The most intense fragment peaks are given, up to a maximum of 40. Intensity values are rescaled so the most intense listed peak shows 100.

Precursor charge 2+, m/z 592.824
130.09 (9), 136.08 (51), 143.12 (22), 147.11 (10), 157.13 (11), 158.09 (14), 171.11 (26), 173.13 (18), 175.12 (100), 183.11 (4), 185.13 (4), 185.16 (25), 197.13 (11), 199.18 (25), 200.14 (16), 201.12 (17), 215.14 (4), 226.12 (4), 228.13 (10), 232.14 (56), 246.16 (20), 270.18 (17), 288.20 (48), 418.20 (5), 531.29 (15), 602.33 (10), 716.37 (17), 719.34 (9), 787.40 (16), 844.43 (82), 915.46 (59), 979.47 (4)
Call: LGVAGANAIADGR (high)
PTMs: none
Molecular formula: C49H85N17O17
Measured neutral mass: 1183.633 Da
Residues whose order the peaks leave open: L1-G2, A10-D11
Assigned peaks: 175.12 y1+, 232.14 y2+, 418.20 y4+, 531.29 y5+, 602.33 y6+, 716.37 y7+, 787.40 y8+, 844.43 y9+, 915.46 y10+, 171.11 b2+, 270.18 b3+, 158.09 y1-NH3+, 143.12 a2+, 157.13 AI-CO internal, 185.13 AI internal, 228.13 GVA internal

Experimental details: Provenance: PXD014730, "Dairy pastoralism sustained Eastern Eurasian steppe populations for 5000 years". The sample: organism: Homo sapiens (ancient); material: dental calculus; extract: demineralized, SP3 protein extraction. Enzyme used for proteolysis: trypsin. Note that the instrument was Q Exactive.